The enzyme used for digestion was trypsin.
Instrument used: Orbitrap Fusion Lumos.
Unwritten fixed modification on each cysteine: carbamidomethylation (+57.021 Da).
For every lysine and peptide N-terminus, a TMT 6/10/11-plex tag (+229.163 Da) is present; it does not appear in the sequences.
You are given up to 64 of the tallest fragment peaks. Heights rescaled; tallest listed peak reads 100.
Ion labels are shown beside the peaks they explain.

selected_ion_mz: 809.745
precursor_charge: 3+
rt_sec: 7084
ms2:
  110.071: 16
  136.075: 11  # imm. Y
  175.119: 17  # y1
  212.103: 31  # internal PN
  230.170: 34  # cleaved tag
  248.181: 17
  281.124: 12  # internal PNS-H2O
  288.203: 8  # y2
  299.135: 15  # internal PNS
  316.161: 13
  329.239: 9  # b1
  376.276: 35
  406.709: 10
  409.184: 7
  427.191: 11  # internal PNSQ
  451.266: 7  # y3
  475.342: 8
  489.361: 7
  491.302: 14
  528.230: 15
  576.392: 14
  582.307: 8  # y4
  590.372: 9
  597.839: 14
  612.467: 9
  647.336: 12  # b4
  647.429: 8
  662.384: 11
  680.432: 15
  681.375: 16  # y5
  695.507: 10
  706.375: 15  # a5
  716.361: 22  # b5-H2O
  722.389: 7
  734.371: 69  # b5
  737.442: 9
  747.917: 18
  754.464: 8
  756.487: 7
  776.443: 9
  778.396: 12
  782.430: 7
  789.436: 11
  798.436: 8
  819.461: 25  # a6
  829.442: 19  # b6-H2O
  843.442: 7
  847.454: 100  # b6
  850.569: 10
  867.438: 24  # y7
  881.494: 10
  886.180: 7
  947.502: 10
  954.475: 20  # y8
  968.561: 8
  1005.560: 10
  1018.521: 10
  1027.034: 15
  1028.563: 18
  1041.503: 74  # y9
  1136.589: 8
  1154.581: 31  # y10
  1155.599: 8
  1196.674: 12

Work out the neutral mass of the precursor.
2426.213 Da = 3 × (m/z − 1.00728).

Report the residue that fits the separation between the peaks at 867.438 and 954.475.
The interval measures 87.037 and matches serine (S), residue mass 87.032.

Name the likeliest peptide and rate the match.
VCGTSLPNSQLSSGEVMYLR (high, 99%)

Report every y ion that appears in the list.
y1, y2, y3, y4, y5, y7, y8, y9 and y10.

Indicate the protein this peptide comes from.
Cubilin (CUBN, A0ABI7YTC7), residues 2293 to 2312.

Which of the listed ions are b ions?
b1, b4, b5 and b6.